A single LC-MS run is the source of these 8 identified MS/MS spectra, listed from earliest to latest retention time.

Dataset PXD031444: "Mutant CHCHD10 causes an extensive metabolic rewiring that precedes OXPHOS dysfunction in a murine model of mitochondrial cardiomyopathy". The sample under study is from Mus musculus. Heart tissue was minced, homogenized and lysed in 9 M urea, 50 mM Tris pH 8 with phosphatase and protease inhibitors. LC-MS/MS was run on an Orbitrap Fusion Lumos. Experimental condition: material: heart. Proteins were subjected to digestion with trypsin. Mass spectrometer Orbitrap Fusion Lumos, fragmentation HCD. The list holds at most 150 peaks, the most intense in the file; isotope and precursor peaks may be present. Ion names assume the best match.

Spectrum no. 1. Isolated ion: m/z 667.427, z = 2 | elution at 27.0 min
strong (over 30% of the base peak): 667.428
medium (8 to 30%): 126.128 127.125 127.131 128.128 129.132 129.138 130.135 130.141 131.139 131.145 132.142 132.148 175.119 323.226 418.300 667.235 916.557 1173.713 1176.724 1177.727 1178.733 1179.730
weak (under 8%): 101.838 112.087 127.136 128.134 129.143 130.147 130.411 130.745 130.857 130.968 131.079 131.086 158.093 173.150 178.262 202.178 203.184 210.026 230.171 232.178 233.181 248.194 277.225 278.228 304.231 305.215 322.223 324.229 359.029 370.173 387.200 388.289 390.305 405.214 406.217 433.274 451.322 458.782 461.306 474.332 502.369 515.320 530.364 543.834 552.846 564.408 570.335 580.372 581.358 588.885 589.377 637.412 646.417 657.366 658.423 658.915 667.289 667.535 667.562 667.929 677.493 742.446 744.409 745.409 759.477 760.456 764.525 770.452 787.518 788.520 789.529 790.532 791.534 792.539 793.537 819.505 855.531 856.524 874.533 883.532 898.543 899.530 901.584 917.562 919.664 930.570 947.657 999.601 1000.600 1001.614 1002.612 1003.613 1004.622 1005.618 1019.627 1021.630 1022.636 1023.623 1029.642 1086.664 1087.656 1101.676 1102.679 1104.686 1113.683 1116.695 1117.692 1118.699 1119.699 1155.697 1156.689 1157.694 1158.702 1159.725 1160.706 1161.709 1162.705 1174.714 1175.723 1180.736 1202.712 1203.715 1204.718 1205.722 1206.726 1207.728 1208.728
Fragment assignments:
- reporter ion, 126.128
- reporter ion, 127.125
- reporter ion, 127.131
- reporter ion, 127.136
- reporter ion, 128.128
- reporter ion, 128.134
- reporter ion, 129.132
- reporter ion, 129.138
- reporter ion, 129.143
- reporter ion, 130.135
- reporter ion, 130.141
- reporter ion, 130.147
- reporter ion, 131.139
- reporter ion, 131.145
- reporter ion, 132.142
- reporter ion, 132.148
- cleaved tag, 305.215
- b2, 433.274
- y1, 451.322
- y2, 564.408
- b3, 570.335
- b4, 657.366
- prec-H2O^2+, 658.423
- prec-NH3^2+, 658.915
- prec^2+, 667.428
- prec^2+ iso1, 667.929
- y3, 677.493
- y4, 764.525
- b5, 770.452
- b6, 883.532
- y5, 901.584
Interpretation: [+304.2071]-AGHSLIK[+304.2071] (probable)

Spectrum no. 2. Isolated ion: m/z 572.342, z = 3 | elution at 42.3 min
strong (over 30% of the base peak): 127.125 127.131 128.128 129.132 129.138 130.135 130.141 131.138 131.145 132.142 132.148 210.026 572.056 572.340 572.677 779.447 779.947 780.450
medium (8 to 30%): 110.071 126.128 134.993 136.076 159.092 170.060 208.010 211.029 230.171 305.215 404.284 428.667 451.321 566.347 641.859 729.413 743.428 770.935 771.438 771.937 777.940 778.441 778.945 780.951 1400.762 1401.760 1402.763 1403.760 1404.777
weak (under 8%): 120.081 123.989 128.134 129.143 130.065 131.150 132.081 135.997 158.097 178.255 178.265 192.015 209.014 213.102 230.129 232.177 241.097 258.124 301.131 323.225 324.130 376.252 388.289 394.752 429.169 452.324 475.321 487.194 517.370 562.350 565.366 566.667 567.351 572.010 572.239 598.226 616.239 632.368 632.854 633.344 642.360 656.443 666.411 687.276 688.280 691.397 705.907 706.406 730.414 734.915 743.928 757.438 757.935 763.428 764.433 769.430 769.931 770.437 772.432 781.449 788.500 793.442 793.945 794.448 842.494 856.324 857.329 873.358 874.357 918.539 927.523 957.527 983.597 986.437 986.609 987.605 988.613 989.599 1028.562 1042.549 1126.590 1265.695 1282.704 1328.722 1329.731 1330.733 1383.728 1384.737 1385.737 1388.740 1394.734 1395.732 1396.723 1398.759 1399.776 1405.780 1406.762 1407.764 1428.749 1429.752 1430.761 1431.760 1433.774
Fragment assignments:
- Imm-F, 120.081
- reporter ion, 126.128
- reporter ion, 127.125
- reporter ion, 127.131
- reporter ion, 128.128
- reporter ion, 128.134
- reporter ion, 129.132
- reporter ion, 129.138
- reporter ion, 129.143
- reporter ion, 130.135
- reporter ion, 130.141
- reporter ion, 131.138
- reporter ion, 131.145
- reporter ion, 131.150
- reporter ion, 132.142
- reporter ion, 132.148
- cleaved tag, 305.215
- b4^2+, 394.752
- b1, 404.284
- y1, 451.321
- y1 iso1, 452.324
- b2, 517.370
- y2, 565.366
- prec-NH3^3+, 566.667
- prec^3+, 572.340
- prec^3+ iso1, 572.677
- b8^2+, 632.854
- b3-NH3, 656.443
- y3, 666.411
- y4-NH3, 763.428
- y4-NH3 iso1, 764.433
- b4, 788.500
- b5-NH3, 918.539
- y5, 927.523
- y6, 1042.549
Interpretation: [+304.2071]-VIRDFNTNK[+304.2071] (probable)

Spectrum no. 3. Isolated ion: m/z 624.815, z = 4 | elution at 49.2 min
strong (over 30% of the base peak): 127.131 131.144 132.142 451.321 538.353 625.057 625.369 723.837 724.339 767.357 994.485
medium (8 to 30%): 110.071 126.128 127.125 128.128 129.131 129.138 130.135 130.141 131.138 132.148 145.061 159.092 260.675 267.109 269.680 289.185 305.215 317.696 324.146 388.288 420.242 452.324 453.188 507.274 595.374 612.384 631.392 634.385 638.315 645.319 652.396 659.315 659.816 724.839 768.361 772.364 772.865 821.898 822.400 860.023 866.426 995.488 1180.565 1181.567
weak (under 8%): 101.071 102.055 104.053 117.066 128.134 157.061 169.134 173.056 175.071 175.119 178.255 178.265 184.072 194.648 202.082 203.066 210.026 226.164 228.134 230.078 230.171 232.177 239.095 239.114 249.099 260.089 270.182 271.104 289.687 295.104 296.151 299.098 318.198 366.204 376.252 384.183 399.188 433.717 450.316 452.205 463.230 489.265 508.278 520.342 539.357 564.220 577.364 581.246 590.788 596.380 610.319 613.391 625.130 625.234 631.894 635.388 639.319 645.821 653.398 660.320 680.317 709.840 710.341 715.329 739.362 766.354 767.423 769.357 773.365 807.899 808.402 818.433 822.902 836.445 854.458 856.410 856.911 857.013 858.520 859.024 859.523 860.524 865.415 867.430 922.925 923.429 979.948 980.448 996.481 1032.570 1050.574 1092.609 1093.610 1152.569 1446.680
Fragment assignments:
- Imm-Q, 101.071
- Imm-E, 102.055
- Imm-M, 104.053
- Imm-H, 110.071
- internal-GS-CO, 117.066
- reporter ion, 126.128
- reporter ion, 127.125
- reporter ion, 127.131
- reporter ion, 128.128
- reporter ion, 128.134
- reporter ion, 129.131
- reporter ion, 129.138
- reporter ion, 130.135
- reporter ion, 130.141
- reporter ion, 131.138
- reporter ion, 131.144
- reporter ion, 132.142
- reporter ion, 132.148
- internal-GS, 145.061
- Imm-W, 159.092
- internal-DG, 173.056
- internal-SD-CO, 175.071
- internal-GGS-H2O, 184.072
- internal-GGS, 202.082
- internal-SD, 203.066
- y1^2+, 226.164
- internal-VQ, 228.134
- internal-DGG, 230.078
- internal-HE-CO, 239.114
- internal-HE-H2O, 249.099
- internal-SDG, 260.089
- y2-H2O^2+, 260.675
- internal-HE, 267.109
- y2^2+, 269.680
- y2^2+ iso1, 270.182
- y3-H2O^2+, 289.185
- y3-H2O^2+ iso1, 289.687
- internal-WH-CO, 296.151
- cleaved tag, 305.215
- y4-H2O^2+, 317.696
- y4-H2O^2+ iso1, 318.198
- internal-WH, 324.146
- internal-PVSD, 399.188
- b1, 420.242
- y1, 451.321
- internal-QWH, 452.205
- y1 iso1, 452.324
- internal-WHE, 453.188
- internal-HEPV, 463.230
- b2-H2O, 489.265
- b2, 507.274
- b2 iso1, 508.278
- y2-H2O, 520.342
- y2, 538.353
- y2 iso1, 539.357
- y3-H2O, 577.364
- internal-QWHE, 581.246
- y3, 595.374
- y3 iso1, 596.380
- a3, 610.319
- y4-H2O, 634.385
- y4-H2O iso1, 635.388
- b3, 638.315
- b3 iso1, 639.319
- y4, 652.396
- y4 iso1, 653.398
- b8^2+, 659.315
- b8^2+ iso1, 659.816
- b8^2+ iso2, 660.320
- b9-NH3^2+, 715.329
- b9^2+, 723.837
- b9^2+ iso1, 724.339
- b9^2+ iso2, 724.839
- a4, 739.362
- b4, 767.357
- y5, 767.423
- b4 iso1, 768.361
- b4 iso2, 769.357
- b10^2+, 772.364
- b10^2+ iso1, 772.865
- b10^2+ iso2, 773.365
- b11^2+, 821.898
- b11^2+ iso1, 822.400
- b11^2+ iso2, 822.902
- y6-H2O, 836.445
- y6, 854.458
- b12-H2O^2+, 856.410
- b12-H2O^2+ iso1, 856.911
- b12^2+, 865.415
- b5, 866.426
- b5 iso1, 867.430
- b13^2+, 922.925
- b13^2+ iso1, 923.429
- b15^2+, 979.948
- b15^2+ iso1, 980.448
- b6, 994.485
- b6 iso1, 995.488
- y8-H2O, 1032.570
- y8, 1050.574
- a7, 1152.569
- b7, 1180.565
- b7 iso1, 1181.567
- b9, 1446.680
Interpretation: [+304.2071]-DSMEVQWHEPVSDGGSK[+304.2071] (confident)

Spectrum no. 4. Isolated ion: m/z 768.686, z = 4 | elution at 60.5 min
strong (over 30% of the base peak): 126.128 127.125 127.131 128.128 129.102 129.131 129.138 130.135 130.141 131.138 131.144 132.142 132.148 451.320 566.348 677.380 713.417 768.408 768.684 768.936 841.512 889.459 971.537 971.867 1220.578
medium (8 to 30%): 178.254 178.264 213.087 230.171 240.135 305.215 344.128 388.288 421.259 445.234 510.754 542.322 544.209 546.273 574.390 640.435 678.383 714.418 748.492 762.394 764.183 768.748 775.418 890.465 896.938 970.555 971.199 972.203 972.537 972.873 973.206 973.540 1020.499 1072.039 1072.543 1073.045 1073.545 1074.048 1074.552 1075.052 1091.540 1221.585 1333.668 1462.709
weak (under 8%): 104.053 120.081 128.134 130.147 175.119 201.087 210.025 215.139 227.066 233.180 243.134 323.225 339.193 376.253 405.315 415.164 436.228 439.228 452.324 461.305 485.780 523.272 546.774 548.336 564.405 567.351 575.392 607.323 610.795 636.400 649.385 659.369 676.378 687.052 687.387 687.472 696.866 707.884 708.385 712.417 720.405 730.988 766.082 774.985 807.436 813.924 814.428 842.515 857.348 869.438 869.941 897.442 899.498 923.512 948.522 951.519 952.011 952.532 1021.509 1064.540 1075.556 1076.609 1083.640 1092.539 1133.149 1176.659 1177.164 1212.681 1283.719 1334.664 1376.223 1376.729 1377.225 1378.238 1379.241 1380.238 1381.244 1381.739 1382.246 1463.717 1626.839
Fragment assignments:
- reporter ion, 126.128
- reporter ion, 127.125
- reporter ion, 127.131
- reporter ion, 128.128
- reporter ion, 128.134
- reporter ion, 129.131
- reporter ion, 129.138
- reporter ion, 130.135
- reporter ion, 130.141
- reporter ion, 130.147
- reporter ion, 131.138
- reporter ion, 131.144
- reporter ion, 132.142
- reporter ion, 132.148
- cleaved tag, 305.215
- b1, 376.253
- y1, 451.320
- y1 iso1, 452.324
- y2, 564.405
- b3, 607.323
- y6^2+, 640.435
- b4, 720.405
- y4, 748.492
- b11^2+, 762.394
- prec-H2O^4+, 764.183
- prec^4+, 768.684
- prec^4+ iso1, 768.936
- y9^2+, 774.985
- b16^3+, 775.418
- b5, 807.436
- b14^2+, 896.938
- b14^2+ iso1, 897.442
- y19^3+, 899.498
- y14^2+, 1076.609
- y15^2+, 1133.149
- y16^2+, 1176.659
- y16^2+ iso1, 1177.164
Interpretation: [+304.2071]-AC[+57.0215]ALSIAESC[+57.0215]RPGDK[+304.2071]VPSIK[+304.2071] (confident)

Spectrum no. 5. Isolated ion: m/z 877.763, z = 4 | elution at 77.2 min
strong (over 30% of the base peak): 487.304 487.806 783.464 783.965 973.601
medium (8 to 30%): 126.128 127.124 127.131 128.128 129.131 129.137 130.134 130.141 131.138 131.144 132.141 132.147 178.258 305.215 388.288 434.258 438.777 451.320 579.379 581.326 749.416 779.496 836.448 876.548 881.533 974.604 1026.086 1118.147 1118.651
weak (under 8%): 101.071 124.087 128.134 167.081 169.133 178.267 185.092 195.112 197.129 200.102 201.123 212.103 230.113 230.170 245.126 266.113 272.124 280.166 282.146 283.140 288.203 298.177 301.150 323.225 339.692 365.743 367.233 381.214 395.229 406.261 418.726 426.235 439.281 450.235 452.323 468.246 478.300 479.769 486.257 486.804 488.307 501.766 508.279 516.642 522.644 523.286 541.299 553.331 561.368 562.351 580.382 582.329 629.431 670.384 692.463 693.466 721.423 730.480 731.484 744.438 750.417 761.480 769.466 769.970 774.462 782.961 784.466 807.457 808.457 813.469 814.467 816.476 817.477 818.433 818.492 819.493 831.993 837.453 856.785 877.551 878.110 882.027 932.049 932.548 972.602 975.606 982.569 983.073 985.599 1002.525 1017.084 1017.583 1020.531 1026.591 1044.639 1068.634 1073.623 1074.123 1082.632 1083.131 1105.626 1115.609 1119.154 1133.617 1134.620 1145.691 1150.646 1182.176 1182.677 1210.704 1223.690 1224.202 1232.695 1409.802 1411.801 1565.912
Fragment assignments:
- Imm-Q, 101.071
- reporter ion, 126.128
- reporter ion, 127.124
- reporter ion, 127.131
- reporter ion, 128.128
- reporter ion, 128.134
- reporter ion, 129.131
- reporter ion, 129.137
- reporter ion, 130.134
- reporter ion, 130.141
- reporter ion, 131.138
- reporter ion, 131.144
- reporter ion, 132.141
- reporter ion, 132.147
- internal-SP-H2O, 167.081
- internal-PV-CO, 169.133
- internal-SP, 185.092
- internal-PP, 195.112
- internal-PV, 197.129
- internal-AQ, 200.102
- internal-SI, 201.123
- internal-QT-H2O, 212.103
- internal-QT, 230.113
- internal-SPS, 272.124
- internal-PSI-H2O, 280.166
- internal-PPS, 282.146
- internal-AQT-H2O, 283.140
- internal-PSI, 298.177
- internal-AQT, 301.150
- cleaved tag, 305.215
- internal-PPSL, 395.229
- a1, 406.261
- internal-PSLQ, 426.235
- b1, 434.258
- y5^2+, 438.777
- y5^2+ iso1, 439.281
- y1, 451.320
- y1 iso1, 452.323
- y6-H2O^2+, 478.300
- internal-PVTTS, 486.257
- y6^2+, 487.304
- y6^2+ iso1, 487.806
- y6^2+ iso2, 488.307
- internal-PPSLQ, 523.286
- a2, 553.331
- y2-H2O, 561.368
- y2-NH3, 562.351
- y2, 579.379
- y2 iso1, 580.382
- b2, 581.326
- b2 iso1, 582.329
- internal-K[+304.2071]PV, 629.431
- y3, 692.463
- y3 iso1, 693.466
- a4, 721.423
- internal-PSIK[+304.2071], 730.480
- internal-PSIK[+304.2071] iso1, 731.484
- b4, 749.416
- b4 iso1, 750.417
- y4-H2O, 761.480
- b9-H2O^2+, 774.462
- y4, 779.496
- b9^2+, 783.464
- b9^2+ iso1, 783.965
- b9^2+ iso2, 784.466
- a5, 808.457
- y13-H2O^2+, 814.467
- b5-H2O, 818.433
- b10^2+, 831.993
- b5, 836.448
- b5 iso1, 837.453
- b11^2+, 881.533
- b11^2+ iso1, 882.027
- b12^2+, 932.049
- b12^2+ iso1, 932.548
- y6, 973.601
- y6 iso1, 974.604
- y6 iso2, 975.606
- b13^2+, 982.569
- b13^2+ iso1, 983.073
- b7-H2O, 1002.525
- b14-H2O^2+, 1017.084
- b14-H2O^2+ iso1, 1017.583
- b7, 1020.531
- b14^2+, 1026.086
- b14^2+ iso1, 1026.591
- y7, 1044.639
- b15-H2O^2+, 1073.623
- b15-H2O^2+ iso1, 1074.123
- b15^2+, 1082.632
- b15^2+ iso1, 1083.131
- a8, 1105.626
- b8-H2O, 1115.609
- b16^2+, 1118.147
- b16^2+ iso1, 1118.651
- b16^2+ iso2, 1119.154
- b8, 1133.617
- b8 iso1, 1134.620
- y8, 1145.691
- b17^2+, 1182.176
- b17^2+ iso1, 1182.677
- b18-H2O^2+, 1223.690
- b18-H2O^2+ iso1, 1224.202
- b18^2+, 1232.695
- b9, 1565.912
Interpretation: [+304.2071]-EFPASPSIK[+304.2071]PVTTSLAQTAPPSLQK[+304.2071] (confident)

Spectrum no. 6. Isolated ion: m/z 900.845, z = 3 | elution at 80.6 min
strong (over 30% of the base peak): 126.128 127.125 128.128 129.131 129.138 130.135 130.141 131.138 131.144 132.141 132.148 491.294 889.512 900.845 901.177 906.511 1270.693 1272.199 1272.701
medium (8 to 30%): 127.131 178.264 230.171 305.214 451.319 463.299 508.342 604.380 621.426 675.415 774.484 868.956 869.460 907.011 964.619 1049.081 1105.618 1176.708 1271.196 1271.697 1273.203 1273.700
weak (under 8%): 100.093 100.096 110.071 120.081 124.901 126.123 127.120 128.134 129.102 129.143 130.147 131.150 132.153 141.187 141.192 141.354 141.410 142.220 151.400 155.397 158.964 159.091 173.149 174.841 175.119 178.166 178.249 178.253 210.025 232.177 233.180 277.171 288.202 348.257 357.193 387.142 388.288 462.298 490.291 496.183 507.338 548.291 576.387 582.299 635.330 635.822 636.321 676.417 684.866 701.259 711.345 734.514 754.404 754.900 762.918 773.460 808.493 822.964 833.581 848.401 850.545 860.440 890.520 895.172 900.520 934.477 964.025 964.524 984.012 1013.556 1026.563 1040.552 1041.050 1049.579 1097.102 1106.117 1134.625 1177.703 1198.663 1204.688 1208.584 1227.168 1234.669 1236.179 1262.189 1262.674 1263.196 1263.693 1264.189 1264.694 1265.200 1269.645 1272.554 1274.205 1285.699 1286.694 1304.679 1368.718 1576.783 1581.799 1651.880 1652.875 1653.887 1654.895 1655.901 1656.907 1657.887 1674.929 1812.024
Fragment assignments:
- Imm-H, 110.071
- reporter ion, 126.123
- reporter ion, 126.128
- reporter ion, 127.120
- reporter ion, 127.125
- reporter ion, 127.131
- reporter ion, 128.128
- reporter ion, 128.134
- reporter ion, 129.131
- reporter ion, 129.138
- reporter ion, 129.143
- reporter ion, 130.135
- reporter ion, 130.141
- reporter ion, 130.147
- reporter ion, 131.138
- reporter ion, 131.144
- reporter ion, 131.150
- reporter ion, 132.141
- reporter ion, 132.148
- reporter ion, 132.153
- Imm-W, 159.091
- cleaved tag, 305.214
- y1, 451.319
- a1, 463.299
- b1, 491.294
- y2, 508.342
- a2, 576.387
- b2, 604.380
- y3, 621.426
- b8^2+, 635.330
- b3, 675.415
- b3 iso1, 676.417
- b9^2+, 684.866
- y4, 734.514
- b10-NH3^2+, 754.404
- b10-NH3^2+ iso1, 754.900
- b10^2+, 762.918
- y11^2+, 773.460
- b4, 774.484
- y5, 833.581
- b12-NH3^2+, 860.440
- b12^2+, 868.956
- b12^2+ iso1, 869.460
- b5, 889.512
- b5 iso1, 890.520
- prec-NH3^3+, 895.172
- prec^3+, 900.845
- prec^3+ iso1, 901.177
- y13^2+, 906.511
- y13^2+ iso1, 907.011
- b13^2+, 934.477
- y14^2+, 964.025
- y14^2+ iso1, 964.524
- y6, 964.619
- b14^2+, 984.012
- y15^2+, 1013.556
- b6, 1026.563
- b15^2+, 1040.552
- b15^2+ iso1, 1041.050
- y16^2+, 1049.081
- y16^2+ iso1, 1049.579
- b16^2+, 1097.102
- y17^2+, 1105.618
- y17^2+ iso1, 1106.117
- y8, 1176.708
- y8 iso1, 1177.703
- b8, 1269.645
- b9, 1368.718
- y13, 1812.024
Interpretation: [+304.2071]-WLAVDHENVRPDMVLLGK[+304.2071] (confident)

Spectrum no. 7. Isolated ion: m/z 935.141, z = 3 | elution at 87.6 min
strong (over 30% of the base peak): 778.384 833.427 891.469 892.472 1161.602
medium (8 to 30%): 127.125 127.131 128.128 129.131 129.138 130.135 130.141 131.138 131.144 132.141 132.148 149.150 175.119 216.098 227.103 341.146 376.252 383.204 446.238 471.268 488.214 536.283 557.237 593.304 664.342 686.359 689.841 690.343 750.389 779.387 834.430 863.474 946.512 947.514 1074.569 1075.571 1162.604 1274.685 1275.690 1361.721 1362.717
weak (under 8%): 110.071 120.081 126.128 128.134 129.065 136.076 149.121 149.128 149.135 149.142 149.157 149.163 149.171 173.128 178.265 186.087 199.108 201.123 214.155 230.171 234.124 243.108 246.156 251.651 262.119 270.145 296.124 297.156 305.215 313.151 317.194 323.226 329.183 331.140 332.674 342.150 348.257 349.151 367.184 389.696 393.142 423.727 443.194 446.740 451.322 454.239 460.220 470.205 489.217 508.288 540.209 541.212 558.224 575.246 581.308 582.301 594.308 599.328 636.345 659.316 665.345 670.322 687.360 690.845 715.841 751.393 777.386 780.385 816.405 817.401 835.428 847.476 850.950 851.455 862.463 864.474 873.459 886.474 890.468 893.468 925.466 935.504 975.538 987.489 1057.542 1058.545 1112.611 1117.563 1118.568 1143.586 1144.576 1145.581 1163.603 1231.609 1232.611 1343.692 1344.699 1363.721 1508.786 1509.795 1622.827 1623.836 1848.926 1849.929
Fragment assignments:
- Imm-F, 120.081
- reporter ion, 126.128
- reporter ion, 127.125
- reporter ion, 127.131
- reporter ion, 128.128
- reporter ion, 128.134
- reporter ion, 129.131
- reporter ion, 129.138
- reporter ion, 130.135
- reporter ion, 130.141
- reporter ion, 131.138
- reporter ion, 131.144
- reporter ion, 132.141
- reporter ion, 132.148
- y1, 175.119
- internal-GAN, 243.108
- y2, 246.156
- cleaved tag, 305.215
- y3, 317.194
- internal-ISQ, 329.183
- internal-NFS-H2O, 331.140
- internal-PEN, 341.146
- internal-PEN iso1, 342.150
- a1, 348.257
- internal-NFS, 349.151
- b1, 376.252
- y5-CH4SO, 471.268
- internal-PENF, 488.214
- internal-PENF iso1, 489.217
- a2, 508.288
- b2, 536.283
- internal-PENFS, 575.246
- b3, 593.304
- b3 iso1, 594.308
- y6-CH4SO, 599.328
- a4, 636.345
- b4, 664.342
- b4 iso1, 665.345
- y7-CH4SO, 686.359
- y7-CH4SO iso1, 687.360
- a5, 750.389
- a5 iso1, 751.393
- b5, 778.384
- b5 iso1, 779.387
- b5 iso2, 780.385
- y8-CH4SO, 833.427
- y8-CH4SO iso1, 834.430
- y8-CH4SO iso2, 835.428
- a6, 863.474
- a6 iso1, 864.474
- b6-H2O, 873.459
- b6, 891.469
- b6 iso1, 892.472
- b6 iso2, 893.468
- y9-CH4SO, 946.512
- y9-CH4SO iso1, 947.514
- y10-CH4SO, 1074.569
- y10-CH4SO iso1, 1075.571
- b8, 1117.563
- b8 iso1, 1118.568
- y11-CH4SO, 1161.602
- y11-CH4SO iso1, 1162.604
- y11-CH4SO iso2, 1163.603
- b9, 1231.609
- b9 iso1, 1232.611
- y12-CH4SO, 1274.685
- y12-CH4SO iso1, 1275.690
- y13-CH4SO, 1361.721
- y13-CH4SO iso1, 1362.717
- y13-CH4SO iso2, 1363.721
- y14-CH4SO, 1508.786
- y14-CH4SO iso1, 1509.795
- y15-CH4SO, 1622.827
- y15-CH4SO iso1, 1623.836
- y17-CH4SO, 1848.926
- y17-CH4SO iso1, 1849.929
Interpretation: [+304.2071]-AC[+57.0215]GANLPENFSISQIFSQAM[+15.9949]AAR (probable)

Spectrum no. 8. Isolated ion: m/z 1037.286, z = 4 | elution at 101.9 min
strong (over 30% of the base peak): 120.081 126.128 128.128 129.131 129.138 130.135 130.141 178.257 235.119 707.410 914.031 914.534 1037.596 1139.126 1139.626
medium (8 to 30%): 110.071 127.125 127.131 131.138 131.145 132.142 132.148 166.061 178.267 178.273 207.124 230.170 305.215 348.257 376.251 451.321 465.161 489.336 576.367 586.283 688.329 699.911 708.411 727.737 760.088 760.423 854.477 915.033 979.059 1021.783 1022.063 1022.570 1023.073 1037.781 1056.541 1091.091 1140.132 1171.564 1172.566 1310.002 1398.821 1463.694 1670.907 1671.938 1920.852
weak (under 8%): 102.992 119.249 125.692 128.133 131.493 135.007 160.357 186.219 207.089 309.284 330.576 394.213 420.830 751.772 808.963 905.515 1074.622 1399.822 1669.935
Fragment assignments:
- Imm-H, 110.071
- Imm-F, 120.081
- reporter ion, 126.128
- reporter ion, 127.125
- reporter ion, 127.131
- reporter ion, 128.128
- reporter ion, 128.133
- reporter ion, 129.131
- reporter ion, 129.138
- reporter ion, 130.135
- reporter ion, 130.141
- reporter ion, 131.138
- reporter ion, 131.145
- reporter ion, 132.142
- reporter ion, 132.148
- internal-PH-CO, 207.124
- internal-PH, 235.119
- cleaved tag, 305.215
- a1, 348.257
- b1, 376.251
- y1, 451.321
- internal-FSDD, 465.161
- b2, 489.336
- b3, 576.367
- y11^2+, 699.911
- b4, 707.410
- b4 iso1, 708.411
- y13^2+, 808.963
- b5, 854.477
- y15-NH3^2+, 905.515
- y15^2+, 914.031
- y15^2+ iso1, 914.534
- y15^2+ iso2, 915.033
- y17^2+, 1022.063
- y17^2+ iso1, 1022.570
- y17^2+ iso2, 1023.073
- b7, 1056.541
- y8, 1074.622
- y19^2+, 1139.126
- y19^2+ iso1, 1139.626
- y19^2+ iso2, 1140.132
- b8, 1171.564
- b8 iso1, 1172.566
- y11, 1398.821
- y11 iso1, 1399.822
Interpretation: [+304.2071]-ALSMFSDDFGSFM[+15.9949]LPHSEPLAFPARPGGQGNIK[+304.2071] (probable)